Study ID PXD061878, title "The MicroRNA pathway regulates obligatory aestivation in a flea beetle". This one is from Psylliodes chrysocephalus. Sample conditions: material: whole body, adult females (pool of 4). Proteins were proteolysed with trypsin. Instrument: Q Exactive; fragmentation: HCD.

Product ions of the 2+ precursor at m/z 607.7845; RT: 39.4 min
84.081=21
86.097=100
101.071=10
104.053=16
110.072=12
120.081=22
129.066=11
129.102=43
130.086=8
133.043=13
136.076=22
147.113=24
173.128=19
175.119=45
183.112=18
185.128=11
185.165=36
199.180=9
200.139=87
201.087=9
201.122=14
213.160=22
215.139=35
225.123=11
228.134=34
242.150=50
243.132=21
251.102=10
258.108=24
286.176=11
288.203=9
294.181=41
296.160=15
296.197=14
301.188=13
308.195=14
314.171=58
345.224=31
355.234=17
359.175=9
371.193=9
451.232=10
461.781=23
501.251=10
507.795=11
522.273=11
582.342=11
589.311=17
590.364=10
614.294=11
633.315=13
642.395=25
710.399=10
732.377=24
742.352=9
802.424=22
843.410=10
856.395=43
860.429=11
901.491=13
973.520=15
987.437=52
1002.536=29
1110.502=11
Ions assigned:
immonium L/I: 86.097
a2: 200.139
y7: 987.437
y1: 175.119
y6: 856.395
b2: 228.134
immonium Y: 136.076
immonium F: 120.081
immonium M: 104.053
y4: 614.294
immonium Q: 101.071
y3: 451.232
y5: 742.352
b3: 359.175
Candidates, best first:
#1 NLMNQYFER (confident)
Mods: none
Mass error: -0.4 ppm
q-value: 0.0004
Source protein: Eukaryotic translation initiation factor 4 gamma 2 (PSYICH_LOCUS7076, A0A9P0CQ84)
Position in protein: 139-147
Taxon: Psylliodes chrysocephalus
Neutral mass: 1213.554 Da